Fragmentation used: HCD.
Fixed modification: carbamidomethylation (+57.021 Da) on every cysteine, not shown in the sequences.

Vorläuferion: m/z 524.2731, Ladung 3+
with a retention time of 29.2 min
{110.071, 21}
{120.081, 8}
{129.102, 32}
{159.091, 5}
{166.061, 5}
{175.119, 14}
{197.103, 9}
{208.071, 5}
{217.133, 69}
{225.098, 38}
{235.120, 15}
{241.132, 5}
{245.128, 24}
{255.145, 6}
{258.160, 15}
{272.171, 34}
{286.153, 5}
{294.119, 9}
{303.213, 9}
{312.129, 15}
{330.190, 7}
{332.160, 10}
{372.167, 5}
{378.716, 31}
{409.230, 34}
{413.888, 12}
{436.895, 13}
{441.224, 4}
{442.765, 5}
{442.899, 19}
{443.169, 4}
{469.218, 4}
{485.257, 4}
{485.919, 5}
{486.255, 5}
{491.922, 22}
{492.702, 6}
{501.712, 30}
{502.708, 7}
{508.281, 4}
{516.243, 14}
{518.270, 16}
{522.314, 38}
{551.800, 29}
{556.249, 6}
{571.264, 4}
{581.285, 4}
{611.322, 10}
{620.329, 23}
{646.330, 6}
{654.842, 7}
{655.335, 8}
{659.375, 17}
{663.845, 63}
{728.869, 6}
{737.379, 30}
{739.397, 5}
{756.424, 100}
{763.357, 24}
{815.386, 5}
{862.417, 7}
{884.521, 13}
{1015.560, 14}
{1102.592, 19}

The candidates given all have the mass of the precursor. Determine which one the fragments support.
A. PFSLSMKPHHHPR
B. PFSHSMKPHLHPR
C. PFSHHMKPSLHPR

Option B. b and y ions matched: 8 for A, 22 for B and 12 for C.

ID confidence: near certain
Ion assignments:
y1 175.119
y2 272.171
y3 409.230
y4 522.314
y5 659.375
y5^2+ 330.190
y6 756.424
y6^2+ 378.716
y7 884.521
y7^2+ 442.765
y8 1015.560
y8^2+ 508.281
y9 1102.592
y9^2+ 551.800
y10^2+ 620.329
y10^3+ 413.888
y11^2+ 663.845
y11^3+ 442.899
y12^2+ 737.379
y12^3+ 491.922
b2 245.128
b3 332.160
b4 469.218
b5 556.249
b7 815.386
y2-NH3 255.145
y6-NH3 739.397
y10-H2O^2+ 611.322
y11-H2O^2+ 654.842
y11-NH3^2+ 655.335
y12-NH3^2+ 728.869
b9-H2O^2+ 516.243
a2 217.133
a4 441.224
precursor-H2O^3+ 518.270
SH-CO internal 197.103
SH internal 225.098
PH internal 235.120
SHS-H2O internal 294.119
SHS internal 312.129
FSH internal 372.167
SHSM internal 443.169
immonium H 110.071
immonium F 120.081